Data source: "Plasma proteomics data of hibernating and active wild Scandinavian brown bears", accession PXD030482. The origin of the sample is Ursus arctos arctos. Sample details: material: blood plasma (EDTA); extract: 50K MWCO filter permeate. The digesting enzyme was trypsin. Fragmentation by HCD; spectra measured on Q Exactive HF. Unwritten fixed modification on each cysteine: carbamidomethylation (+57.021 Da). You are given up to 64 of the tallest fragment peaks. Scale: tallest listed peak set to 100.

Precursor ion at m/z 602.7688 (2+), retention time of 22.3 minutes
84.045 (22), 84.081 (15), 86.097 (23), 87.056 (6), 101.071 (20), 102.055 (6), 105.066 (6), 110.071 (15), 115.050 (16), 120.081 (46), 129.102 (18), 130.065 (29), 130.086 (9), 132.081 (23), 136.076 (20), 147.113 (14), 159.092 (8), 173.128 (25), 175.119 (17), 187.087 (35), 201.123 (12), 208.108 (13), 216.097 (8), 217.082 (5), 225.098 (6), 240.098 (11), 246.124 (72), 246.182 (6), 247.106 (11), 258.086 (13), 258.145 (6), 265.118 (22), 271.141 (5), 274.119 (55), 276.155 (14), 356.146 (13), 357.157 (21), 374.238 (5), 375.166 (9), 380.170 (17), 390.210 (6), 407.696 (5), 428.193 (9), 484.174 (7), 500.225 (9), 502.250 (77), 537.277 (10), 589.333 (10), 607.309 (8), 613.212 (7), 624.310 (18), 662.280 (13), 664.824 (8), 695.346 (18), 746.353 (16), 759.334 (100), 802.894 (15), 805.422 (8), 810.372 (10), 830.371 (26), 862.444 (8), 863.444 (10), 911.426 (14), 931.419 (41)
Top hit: SWTAPCPEEK
Confidence: 99%
Could also be: nothing close
Modifications: only the fixed ones; Precursor error: +0.0 ppm; Order not fixed by the main ion series: S1-W2, P7-E8
Fragment ions: immonium E-H2O = 84.045, immonium K-NH3 = 84.081, immonium E = 102.055, y_1-H2O = 129.102, y_1-NH3 = 130.086, y_1 = 147.113, immonium W = 159.092, a_2 = 246.124, y_2-H2O = 258.145, b_2 = 274.119, y_2 = 276.155, internal PEE = 356.146, b_3-H2O = 357.157, b_3 = 375.166, y_6^2 = 380.170, b_4-H2O = 428.193, y_4 = 502.250, y_5 = 662.280, y_6 = 759.334, y_7 = 830.371, y_8 = 931.419
Probable second peptide in the scan: EYTDASFTNR, charge 2, m/z 602.27; its peaks: y_1 = 175.119, y_3 = 390.210, y_4 = 537.277, y_5 = 624.310, y_6 = 695.346, y_7 = 810.372, y_8 = 911.426